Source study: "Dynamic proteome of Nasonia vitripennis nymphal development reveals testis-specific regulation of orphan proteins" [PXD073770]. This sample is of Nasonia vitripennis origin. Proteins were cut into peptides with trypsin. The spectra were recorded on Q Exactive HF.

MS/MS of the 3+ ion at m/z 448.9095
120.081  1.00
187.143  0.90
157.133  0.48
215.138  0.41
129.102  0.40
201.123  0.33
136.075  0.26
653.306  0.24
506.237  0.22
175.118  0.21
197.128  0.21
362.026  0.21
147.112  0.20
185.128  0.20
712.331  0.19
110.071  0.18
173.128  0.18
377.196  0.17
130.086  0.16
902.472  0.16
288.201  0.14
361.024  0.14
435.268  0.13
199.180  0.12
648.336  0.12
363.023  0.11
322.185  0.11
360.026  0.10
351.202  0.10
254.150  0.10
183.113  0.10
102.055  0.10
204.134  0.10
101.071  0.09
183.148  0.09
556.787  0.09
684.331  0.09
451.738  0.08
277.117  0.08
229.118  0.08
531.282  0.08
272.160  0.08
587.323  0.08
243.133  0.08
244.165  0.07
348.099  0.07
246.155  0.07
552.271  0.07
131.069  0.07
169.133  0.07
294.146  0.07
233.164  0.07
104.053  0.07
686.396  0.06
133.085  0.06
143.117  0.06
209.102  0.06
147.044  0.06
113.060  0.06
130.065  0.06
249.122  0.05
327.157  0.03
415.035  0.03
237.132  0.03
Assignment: TIEVSEVHVFGK
Probability correct: 99%
Modified residues: none | Intensity explained: 43% | From protein: AAA+ ATPase domain-containing protein (A0A7M7H7B5) | Organism: Nasonia vitripennis | Neutral mass: 1343.707 Da | Residues whose order the peaks leave open: T1-I2, E3-V4, S5-E6, H8-V9
Marked peaks:
mz,ion
102.055,immonium E
110.071,immonium H
120.081,immonium F
129.102,y1-H2O
130.086,y1-NH3
147.112,y1
187.143,a2
197.128,b2-H2O
204.134,y2
215.138,b2
351.202,y3
451.738,y8 2+
556.787,y10-H2O 2+
587.323,y5
686.396,y6
902.472,y8